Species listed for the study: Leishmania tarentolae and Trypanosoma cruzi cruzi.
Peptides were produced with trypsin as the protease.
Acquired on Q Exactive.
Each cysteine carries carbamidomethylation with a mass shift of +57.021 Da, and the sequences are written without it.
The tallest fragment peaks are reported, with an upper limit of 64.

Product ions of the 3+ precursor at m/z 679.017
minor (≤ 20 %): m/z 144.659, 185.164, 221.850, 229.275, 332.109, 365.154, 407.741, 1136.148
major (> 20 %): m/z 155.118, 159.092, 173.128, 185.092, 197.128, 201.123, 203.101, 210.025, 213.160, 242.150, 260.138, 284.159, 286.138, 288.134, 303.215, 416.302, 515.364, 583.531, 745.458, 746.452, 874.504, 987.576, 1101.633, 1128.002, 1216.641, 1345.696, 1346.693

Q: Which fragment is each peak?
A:
159.092 imm W
173.128 a2
185.092 int. TT-18
185.164 int. VL-28
201.123 b2
203.101 int. TT
213.160 int. VL
260.138 int. TW-28
284.159 b3-18
288.134 int. TW
303.215 y2
416.302 y3
515.364 y4
745.458 y6
874.504 y7
987.576 y8
1101.633 y9
1216.641 y10
1345.696 y11
1346.693 y11 13C

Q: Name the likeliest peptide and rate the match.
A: LSTTTWEDNIETEVLRK
Estimated probability: 99%

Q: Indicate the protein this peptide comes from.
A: Uncharacterized protein (LtaPh_3670100, A0A640L1X1, Leishmania tarentolae), residues 225 to 241.

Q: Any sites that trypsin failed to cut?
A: 1 missed: after R16.